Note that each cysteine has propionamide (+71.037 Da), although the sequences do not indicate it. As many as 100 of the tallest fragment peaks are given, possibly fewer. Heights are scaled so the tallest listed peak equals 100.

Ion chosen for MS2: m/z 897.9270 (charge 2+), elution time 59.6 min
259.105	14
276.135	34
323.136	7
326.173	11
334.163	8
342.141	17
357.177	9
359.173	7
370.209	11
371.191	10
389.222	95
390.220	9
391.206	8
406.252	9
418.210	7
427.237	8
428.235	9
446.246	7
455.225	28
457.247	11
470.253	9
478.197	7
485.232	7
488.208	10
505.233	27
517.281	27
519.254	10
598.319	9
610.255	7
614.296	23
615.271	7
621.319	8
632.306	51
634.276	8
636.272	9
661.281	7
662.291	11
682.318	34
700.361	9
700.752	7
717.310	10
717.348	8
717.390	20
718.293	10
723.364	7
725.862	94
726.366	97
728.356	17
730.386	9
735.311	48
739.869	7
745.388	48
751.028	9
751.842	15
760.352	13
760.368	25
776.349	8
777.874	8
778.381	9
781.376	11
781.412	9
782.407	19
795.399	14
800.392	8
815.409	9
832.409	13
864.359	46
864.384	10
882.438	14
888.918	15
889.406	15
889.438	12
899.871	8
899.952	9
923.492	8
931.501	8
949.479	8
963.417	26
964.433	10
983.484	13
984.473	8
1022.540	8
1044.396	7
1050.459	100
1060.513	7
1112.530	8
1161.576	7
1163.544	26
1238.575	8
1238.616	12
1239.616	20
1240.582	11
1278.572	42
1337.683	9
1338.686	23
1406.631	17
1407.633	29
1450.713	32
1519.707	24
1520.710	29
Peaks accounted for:
- y9, 1050.459
- b3, 389.222
- b5, 632.306
- b6, 745.388
- y6, 735.311
- y7, 864.359
- y11, 1278.572
- b2, 276.135
- b13 isotope, 1520.710
- y12 isotope, 1407.633
- y4, 505.233
- b4, 517.281
- y8, 963.417
- y10, 1163.544
- b13, 1519.707
- b5-H2O, 614.296
- a6, 717.390
- b6-NH3, 728.356
- y12, 1406.631
- parent-H2O 2+, 888.918
- y13-NH3 2+, 751.842
- parent-NH3 2+, 889.406
- b2-NH3, 259.105
- b7, 832.409
- y13 2+, 760.352
- int QIQ, 370.209
- y4-NH3, 488.208
- y6-NH3, 718.293
- y6-H2O, 717.310
- b7-NH3, 815.409
- int IQD, 357.177
- b8, 931.501
- y5, 634.276
- b10, 1161.576
- b9, 1060.513
- b5-NH3, 615.271
Best hit: FQIQDISVETEDNKE
Reliability: 99%
Modifications: none | Formula: C76H119N19O31 | Calculated monoisotopic mass: 1793.8319 Da | Intensity explained: 51% | Bonds covered: 11 of 14 | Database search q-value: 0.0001 | Peptide ends: one end was not made by the enzyme

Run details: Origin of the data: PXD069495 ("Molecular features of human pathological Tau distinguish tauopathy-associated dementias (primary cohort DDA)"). Sample source (organism): Homo sapiens. Cleavage enzyme: trypsin. The instrument was timsTOF Pro.